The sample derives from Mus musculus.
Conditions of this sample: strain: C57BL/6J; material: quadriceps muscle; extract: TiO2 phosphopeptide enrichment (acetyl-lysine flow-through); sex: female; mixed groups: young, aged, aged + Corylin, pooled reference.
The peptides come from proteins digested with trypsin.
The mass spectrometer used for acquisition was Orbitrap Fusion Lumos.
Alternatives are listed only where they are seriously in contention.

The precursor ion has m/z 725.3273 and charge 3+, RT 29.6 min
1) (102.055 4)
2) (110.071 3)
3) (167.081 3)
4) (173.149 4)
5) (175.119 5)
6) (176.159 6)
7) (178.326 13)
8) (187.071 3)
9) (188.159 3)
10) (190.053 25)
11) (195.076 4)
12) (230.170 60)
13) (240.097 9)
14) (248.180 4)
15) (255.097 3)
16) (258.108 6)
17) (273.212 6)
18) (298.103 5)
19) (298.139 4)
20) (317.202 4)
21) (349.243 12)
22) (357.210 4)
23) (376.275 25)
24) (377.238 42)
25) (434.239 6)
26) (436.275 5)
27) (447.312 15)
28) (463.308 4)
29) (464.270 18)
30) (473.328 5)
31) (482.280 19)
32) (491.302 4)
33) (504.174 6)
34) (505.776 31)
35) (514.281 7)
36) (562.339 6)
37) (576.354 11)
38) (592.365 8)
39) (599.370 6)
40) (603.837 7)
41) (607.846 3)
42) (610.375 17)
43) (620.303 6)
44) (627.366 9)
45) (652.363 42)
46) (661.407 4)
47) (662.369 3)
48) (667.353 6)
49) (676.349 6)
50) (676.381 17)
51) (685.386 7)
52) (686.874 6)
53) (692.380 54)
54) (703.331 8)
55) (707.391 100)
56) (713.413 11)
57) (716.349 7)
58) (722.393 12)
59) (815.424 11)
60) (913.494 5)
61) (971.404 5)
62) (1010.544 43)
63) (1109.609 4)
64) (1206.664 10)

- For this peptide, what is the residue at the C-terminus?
  Lysine (K).

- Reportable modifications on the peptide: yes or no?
  Yes, it has acetylation on the N-terminus, oxidation on M1, phosphorylation on S7 and a TMT 6/10/11-plex tag on K17.

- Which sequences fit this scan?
  (ac)-M(ox)EQGEAS(ph)PPVPAEHEAK(tmt) (prob. 99%)

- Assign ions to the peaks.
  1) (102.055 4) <immonium E>
2) (110.071 3) <immonium H>
3) (167.081 3) <?>
4) (173.149 4) <?>
5) (175.119 5) <?>
6) (176.159 6) <?>
7) (178.326 13) <?>
8) (187.071 3) <?>
9) (188.159 3) <?>
10) (190.053 25) <b1>
11) (195.076 4) <?>
12) (230.170 60) <intact tag>
13) (240.097 9) <int GEA-H2O>
14) (248.180 4) <?>
15) (255.097 3) <b2-CH4SO>
16) (258.108 6) <int GEA>
17) (273.212 6) <?>
18) (298.103 5) <?>
19) (298.139 4) <int PAE>
20) (317.202 4) <?>
21) (349.243 12) <?>
22) (357.210 4) <y4²⁺>
23) (376.275 25) <y1>
24) (377.238 42) <?>
25) (434.239 6) <?>
26) (436.275 5) <?>
27) (447.312 15) <y2>
28) (463.308 4) <?>
29) (464.270 18) <?>
30) (473.328 5) <?>
31) (482.280 19) <?>
32) (491.302 4) <?>
33) (504.174 6) <b4>
34) (505.776 31) <y7²⁺>
35) (514.281 7) <?>
36) (562.339 6) <?>
37) (576.354 11) <y3>
38) (592.365 8) <?>
39) (599.370 6) <?>
40) (603.837 7) <y9²⁺>
41) (607.846 3) <?>
42) (610.375 17) <?>
43) (620.303 6) <?>
44) (627.366 9) <?>
45) (652.363 42) <y10²⁺>
46) (661.407 4) <?>
47) (662.369 3) <?>
48) (667.353 6) <?>
49) (676.349 6) <?>
50) (676.381 17) <?>
51) (685.386 7) <?>
52) (686.874 6) <y11-H3PO4²⁺>
53) (692.380 54) <?>
54) (703.331 8) <?>
55) (707.391 100) <?>
56) (713.413 11) <y4>
57) (716.349 7) <?>
58) (722.393 12) <y12-H3PO4²⁺>
59) (815.424 11) <y14-H3PO4²⁺>
60) (913.494 5) <y6>
61) (971.404 5) <?>
62) (1010.544 43) <y7>
63) (1109.609 4) <y8>
64) (1206.664 10) <y9>